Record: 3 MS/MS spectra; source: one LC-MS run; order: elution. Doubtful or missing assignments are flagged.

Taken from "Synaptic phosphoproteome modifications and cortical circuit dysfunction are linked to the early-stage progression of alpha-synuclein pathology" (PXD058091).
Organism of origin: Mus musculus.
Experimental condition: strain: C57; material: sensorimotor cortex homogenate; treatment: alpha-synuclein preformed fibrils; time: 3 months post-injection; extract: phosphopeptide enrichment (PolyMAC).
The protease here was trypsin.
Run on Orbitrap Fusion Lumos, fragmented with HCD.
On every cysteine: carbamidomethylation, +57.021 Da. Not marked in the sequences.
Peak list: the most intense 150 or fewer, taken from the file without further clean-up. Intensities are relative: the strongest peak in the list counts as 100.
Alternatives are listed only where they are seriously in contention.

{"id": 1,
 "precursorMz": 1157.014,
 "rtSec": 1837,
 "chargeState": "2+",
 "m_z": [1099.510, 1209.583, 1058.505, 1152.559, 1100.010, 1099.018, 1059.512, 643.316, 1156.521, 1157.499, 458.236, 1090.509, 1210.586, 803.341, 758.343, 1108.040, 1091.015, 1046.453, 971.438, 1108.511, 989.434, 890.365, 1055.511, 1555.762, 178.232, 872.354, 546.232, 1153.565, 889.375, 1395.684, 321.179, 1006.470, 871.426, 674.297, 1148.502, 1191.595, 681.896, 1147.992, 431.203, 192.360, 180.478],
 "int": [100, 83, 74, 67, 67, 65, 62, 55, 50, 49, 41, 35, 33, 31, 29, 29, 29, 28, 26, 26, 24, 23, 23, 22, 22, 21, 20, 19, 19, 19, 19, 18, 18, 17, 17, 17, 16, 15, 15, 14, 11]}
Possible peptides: {"QLS(+79.97)HDQESVGPPSLDGQHSSK": 0.85}
Fragment ions: y3 = 321.18; y4 = 458.24; y6 = 643.32; y7 = 758.34; y8 = 871.43; y10 = 1055.51; y11 = 1152.56; y12 = 1209.58; y14 = 1395.68; y11 M+1 = 1153.57; y12 M+1 = 1210.59

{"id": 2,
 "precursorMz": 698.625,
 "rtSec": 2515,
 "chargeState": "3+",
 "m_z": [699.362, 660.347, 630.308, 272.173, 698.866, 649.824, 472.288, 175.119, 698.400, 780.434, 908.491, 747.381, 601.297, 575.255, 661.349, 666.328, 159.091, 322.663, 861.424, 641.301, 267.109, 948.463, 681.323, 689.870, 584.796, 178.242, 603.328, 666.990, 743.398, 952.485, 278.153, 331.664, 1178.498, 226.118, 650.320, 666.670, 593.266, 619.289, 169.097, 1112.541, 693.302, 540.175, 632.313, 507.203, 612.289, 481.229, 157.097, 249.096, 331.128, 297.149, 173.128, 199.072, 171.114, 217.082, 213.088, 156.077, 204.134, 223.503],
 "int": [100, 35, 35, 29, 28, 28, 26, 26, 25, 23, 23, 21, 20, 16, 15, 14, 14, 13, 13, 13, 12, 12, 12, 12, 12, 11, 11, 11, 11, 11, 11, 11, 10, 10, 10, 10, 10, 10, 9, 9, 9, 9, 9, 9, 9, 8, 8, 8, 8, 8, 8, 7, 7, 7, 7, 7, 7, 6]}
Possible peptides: {"EHSGLS(+79.97)PQDDSNSGMSIPR": 0.75, "EHS(+79.97)GLSPQDDSNSGMSIPR": 0.20}
Fragment ions (first sequence): y1 = 175.12; y2 = 272.17; y4 = 472.29; y5 = 603.33; y6 = 660.35; y7 = 747.38; y8 = 861.42; y9 = 948.46; y11 = 1178.50; b2 = 267.11; y13-18^2+ = 693.30; b2-18 = 249.10; b6-98 = 593.27; y6 M+1 = 661.35

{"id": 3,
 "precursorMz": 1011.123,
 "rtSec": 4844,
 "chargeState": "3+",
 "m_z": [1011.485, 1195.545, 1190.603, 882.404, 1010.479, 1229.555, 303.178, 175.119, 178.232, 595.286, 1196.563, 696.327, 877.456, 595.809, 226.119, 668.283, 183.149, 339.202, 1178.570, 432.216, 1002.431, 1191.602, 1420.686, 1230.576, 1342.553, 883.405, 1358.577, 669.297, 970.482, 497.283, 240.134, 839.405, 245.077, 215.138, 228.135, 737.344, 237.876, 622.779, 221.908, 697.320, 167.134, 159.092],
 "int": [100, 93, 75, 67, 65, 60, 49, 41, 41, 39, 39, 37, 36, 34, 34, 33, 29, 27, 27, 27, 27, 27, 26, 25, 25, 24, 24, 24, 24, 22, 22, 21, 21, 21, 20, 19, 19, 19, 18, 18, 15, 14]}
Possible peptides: {"LNWDDRTVNDLEDSYGQQWTYEQR": 0.90}
Fragment ions: y1 = 175.12; y2 = 303.18; y3 = 432.22; y4 = 595.29; y5 = 696.33; y6 = 882.40; y9 = 1195.55; b2 = 228.14; b10 = 1229.56; b17-18^2+ = 1002.43; imm(W) = 159.09; y6 M+1 = 883.41